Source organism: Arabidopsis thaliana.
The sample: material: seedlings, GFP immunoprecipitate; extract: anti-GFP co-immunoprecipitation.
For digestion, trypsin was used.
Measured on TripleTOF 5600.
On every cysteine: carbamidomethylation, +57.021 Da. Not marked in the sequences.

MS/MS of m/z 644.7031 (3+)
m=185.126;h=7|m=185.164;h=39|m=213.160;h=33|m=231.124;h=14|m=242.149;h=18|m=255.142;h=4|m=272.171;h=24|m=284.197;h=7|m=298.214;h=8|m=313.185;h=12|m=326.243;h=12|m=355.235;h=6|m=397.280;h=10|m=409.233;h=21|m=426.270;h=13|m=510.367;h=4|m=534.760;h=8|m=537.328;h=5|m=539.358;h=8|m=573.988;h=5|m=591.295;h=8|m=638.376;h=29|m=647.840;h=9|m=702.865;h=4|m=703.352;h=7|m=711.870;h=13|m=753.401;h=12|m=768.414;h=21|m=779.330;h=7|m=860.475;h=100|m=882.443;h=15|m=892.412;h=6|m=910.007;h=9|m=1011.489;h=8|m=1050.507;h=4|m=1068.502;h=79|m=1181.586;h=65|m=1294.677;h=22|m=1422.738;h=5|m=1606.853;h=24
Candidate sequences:
* IVLALQILGEEDTKHPR - 0.99
Formula: C86H146N24O26
Calculated monoisotopic mass: 1931.0840 Da
Precursor mass error: +1.8 ppm
Matched intensity: 94%
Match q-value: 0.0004
Residues the ladder does not order: P16-R17
Labelled peaks:
  860.48 y15^2+
  1068.50 y9
  1181.59 y10
  185.16 a2
  213.16 b2
  638.38 y5
  272.17 y2
  1606.85 y14
  1294.68 y11
  768.41 y13^2+
  409.23 y3
  242.15 int(LQ)
  882.44 y7
  711.87 y12^2+
  426.27 int(LALQ)
  753.40 y6
  326.24 b3
  313.19 int(ALQ)
  397.28 b4
  910.01 y16^2+
  647.84 y11^2+
  591.30 y10^2+
  1011.49 y8
  298.21 int(LAL)
  534.76 y9^2+
  284.20 int(VLA)
  703.35 y12-NH3^2+
  355.24 int(LQI)
  1422.74 y12
  573.99 y15^3+
  537.33 y4
  1050.51 y9-H2O
  702.87 y12-H2O^2+
  510.37 b5
  255.14 y2-NH3